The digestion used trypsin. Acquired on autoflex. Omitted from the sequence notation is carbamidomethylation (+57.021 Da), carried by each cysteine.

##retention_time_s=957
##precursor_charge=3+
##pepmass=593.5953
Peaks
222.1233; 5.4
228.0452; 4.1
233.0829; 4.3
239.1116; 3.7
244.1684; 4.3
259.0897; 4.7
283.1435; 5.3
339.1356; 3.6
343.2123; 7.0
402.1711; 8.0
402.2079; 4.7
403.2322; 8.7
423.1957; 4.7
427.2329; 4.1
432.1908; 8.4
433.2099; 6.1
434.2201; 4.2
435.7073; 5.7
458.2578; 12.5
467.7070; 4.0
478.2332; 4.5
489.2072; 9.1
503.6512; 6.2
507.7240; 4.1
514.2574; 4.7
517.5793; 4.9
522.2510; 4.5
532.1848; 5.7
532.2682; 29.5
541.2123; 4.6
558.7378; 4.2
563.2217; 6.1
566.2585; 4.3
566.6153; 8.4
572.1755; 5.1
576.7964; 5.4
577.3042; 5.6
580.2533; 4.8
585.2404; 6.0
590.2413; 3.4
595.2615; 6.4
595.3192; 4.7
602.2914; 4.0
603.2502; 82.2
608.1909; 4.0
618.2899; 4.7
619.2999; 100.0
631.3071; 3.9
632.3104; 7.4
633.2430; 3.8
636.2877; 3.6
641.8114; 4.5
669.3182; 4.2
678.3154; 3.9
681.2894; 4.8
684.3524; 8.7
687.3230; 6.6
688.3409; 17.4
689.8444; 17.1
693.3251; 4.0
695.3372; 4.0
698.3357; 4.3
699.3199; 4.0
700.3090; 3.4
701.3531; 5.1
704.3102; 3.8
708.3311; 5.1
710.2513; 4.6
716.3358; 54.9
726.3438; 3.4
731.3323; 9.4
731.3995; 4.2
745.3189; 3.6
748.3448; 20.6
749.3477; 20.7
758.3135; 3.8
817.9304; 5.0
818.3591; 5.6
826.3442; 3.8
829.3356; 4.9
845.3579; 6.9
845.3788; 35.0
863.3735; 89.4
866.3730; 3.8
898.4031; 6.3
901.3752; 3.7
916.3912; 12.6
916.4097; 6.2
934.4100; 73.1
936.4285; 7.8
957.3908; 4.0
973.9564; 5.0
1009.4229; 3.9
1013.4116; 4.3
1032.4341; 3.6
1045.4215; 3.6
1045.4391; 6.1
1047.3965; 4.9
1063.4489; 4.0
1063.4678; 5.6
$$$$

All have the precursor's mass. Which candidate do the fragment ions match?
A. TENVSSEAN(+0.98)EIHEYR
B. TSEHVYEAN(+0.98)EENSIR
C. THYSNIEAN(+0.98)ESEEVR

It is C, THYSNIEAN(+0.98)ESEEVR. Matched b and y ions by option: 1 for A, 2 for B and 17 for C.

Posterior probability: 0.99
Peak annotations:
619.2999 → y5+
863.3735 → y7+
603.2502 → b5+
934.4100 → y8+
716.3358 → b6+
845.3788 → b7+
532.2682 → y4+
748.3448 → y6+
688.3409 → a6+
731.3323 → y6-NH3+
489.2072 → b4+
403.2322 → y3+
432.1908 → y7++
402.1711 → b3+
845.3579 → y7-H2O+
898.4031 → b8-H2O+
916.4097 → b8+
1045.4391 → y9-H2O+
585.2404 → b5-H2O+
580.2533 → y10-NH3++
423.1957 → b7++
259.0897 → int EE
514.2574 → y4-H2O+
698.3357 → b6-H2O+
699.3199 → b6-NH3+
1063.4489 → y9+
467.7070 → y8++
239.1116 → b2+